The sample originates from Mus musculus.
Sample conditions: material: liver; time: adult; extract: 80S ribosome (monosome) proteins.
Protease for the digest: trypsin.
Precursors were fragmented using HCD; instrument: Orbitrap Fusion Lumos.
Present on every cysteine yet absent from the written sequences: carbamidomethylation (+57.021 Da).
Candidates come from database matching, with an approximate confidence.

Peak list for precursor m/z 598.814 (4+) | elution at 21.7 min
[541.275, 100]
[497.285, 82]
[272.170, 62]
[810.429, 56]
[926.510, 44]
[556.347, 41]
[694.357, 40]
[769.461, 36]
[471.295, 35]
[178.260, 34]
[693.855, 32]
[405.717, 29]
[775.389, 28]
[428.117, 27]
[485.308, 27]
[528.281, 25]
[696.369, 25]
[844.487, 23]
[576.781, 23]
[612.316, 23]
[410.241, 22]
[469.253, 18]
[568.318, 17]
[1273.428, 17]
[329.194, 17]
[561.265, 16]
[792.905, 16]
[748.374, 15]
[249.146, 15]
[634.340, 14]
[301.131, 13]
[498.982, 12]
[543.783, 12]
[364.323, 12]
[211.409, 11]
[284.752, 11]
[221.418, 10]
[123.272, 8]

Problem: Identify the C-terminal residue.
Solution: R, arginine.

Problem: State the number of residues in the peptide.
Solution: Length: 22 residues.

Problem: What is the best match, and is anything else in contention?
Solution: RPAGSVQNPVYHNQPLHPAPGR
Match probability: 99%
Alternatives: none in contention

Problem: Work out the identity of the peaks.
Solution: 249.146 is y_5^2+, 329.194 is y_3, 405.717 is b_8^2+, 469.253 is b_5, 497.285 is y_5, 528.281 is y_14^3+, 543.783 is y_10^2+, 568.318 is b_6, 612.316 is y_11^2+, 634.340 is y_6, 693.855 is y_12^2+, 694.357 is y_12^2+ iso1, 696.369 is b_7, 810.429 is b_8, 844.487 is y_8